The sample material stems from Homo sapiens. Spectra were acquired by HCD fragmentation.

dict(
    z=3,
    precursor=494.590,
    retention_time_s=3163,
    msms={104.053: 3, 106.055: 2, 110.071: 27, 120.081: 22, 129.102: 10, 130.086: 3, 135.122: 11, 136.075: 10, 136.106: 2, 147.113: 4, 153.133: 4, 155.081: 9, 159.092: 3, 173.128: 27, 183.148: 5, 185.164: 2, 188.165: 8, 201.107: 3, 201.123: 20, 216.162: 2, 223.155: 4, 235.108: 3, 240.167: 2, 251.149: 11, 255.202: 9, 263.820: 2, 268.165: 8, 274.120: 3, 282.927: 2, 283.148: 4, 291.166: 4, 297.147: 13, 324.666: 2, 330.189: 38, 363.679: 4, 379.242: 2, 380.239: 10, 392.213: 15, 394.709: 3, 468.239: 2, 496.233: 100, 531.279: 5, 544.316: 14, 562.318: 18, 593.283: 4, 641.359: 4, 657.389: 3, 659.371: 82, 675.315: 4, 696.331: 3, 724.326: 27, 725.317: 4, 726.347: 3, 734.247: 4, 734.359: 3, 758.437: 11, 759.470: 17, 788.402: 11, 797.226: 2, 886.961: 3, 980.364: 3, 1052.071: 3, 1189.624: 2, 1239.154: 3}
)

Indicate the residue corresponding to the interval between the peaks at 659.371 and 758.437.
The residue mass of valine (V) is 99.068, which matches the gap of 99.066.

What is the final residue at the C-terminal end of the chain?
Lysine (K).

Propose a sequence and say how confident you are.
HLMNPMVPGLTGSK (confidence 99%)

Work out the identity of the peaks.
mz,ion
496.233,b4
659.371,y7
330.189,y7^2
724.326,b6
110.071,imm H
562.318,y6
392.213,y4
297.147,b5^2
758.437,y8
251.149,b2
129.102,y1-H2O
155.081,PG internal
268.165,PGL internal
147.113,y1
593.283,b5
291.166,y3
223.155,a2
641.359,y7-H2O
696.331,a6
104.053,imm M
130.086,y1-NH3
468.239,a4

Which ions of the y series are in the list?
y1, y3, y4, y6, y7 and y8.

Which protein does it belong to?
Tyrosine--tRNA ligase, cytoplasmic (YARS1, P54577), residues 209 to 222.

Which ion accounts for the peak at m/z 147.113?
m/z 147.113 is labelled y1, which refers to the last residue (K), charge 1+.